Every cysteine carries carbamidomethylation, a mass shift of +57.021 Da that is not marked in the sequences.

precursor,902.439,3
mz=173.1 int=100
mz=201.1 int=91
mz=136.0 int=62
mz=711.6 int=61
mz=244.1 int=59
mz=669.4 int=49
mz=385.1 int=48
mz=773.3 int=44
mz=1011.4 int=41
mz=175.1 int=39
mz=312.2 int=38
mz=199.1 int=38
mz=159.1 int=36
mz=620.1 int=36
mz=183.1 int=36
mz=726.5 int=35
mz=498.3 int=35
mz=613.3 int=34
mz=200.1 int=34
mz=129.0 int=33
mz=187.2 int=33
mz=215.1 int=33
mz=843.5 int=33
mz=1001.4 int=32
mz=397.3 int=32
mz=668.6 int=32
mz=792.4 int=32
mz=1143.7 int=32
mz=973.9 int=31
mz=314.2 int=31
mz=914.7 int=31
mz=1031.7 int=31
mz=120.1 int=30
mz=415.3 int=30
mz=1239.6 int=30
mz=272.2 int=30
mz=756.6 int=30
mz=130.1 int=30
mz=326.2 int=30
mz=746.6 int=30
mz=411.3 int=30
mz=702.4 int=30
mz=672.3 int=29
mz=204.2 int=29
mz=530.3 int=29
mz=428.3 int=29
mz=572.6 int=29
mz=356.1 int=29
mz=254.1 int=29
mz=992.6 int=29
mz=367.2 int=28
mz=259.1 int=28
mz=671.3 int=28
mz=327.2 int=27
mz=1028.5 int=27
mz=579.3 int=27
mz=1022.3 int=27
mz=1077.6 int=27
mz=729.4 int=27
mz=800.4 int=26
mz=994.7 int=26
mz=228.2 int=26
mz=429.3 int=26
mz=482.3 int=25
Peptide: SILTDNPTWIIDPIDGT[+79.9663]TNFVHR - 75% / SILTDNPTWIIDPIDGTT[+79.9663]NFVHR - 20%
From protein: Inositol monophosphatase 1 (IMPA1, P29218)
Species: Homo sapiens
Measured neutral mass: 2704.295 Da
Fragment annotation for the first candidate: imm F at 120.1, imm W at 159.1, a2 at 173.1, y1 at 175.1, b2-H2O at 183.1, b2 at 201.1, y2 at 312.2, b3 at 314.2, b4-H2O at 397.3, y3 at 411.3, b4 at 415.3, b5 at 530.3, y5 at 672.3, y12^2 at 726.5, y6 at 773.3, y8 at 1011.4, b9 or y9-H3PO4 at 1028.5, y17^2 at 1031.7, y10 at 1239.6

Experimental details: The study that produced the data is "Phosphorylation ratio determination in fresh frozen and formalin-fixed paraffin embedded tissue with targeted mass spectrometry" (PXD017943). Sample source (organism): Homo sapiens. The sample: material: fresh frozen brain tissue; clinical group: normal brain. The experiment used Orbitrap Fusion Lumos as its mass spectrometer. Fragment m/z values are accurate only to about 0.5.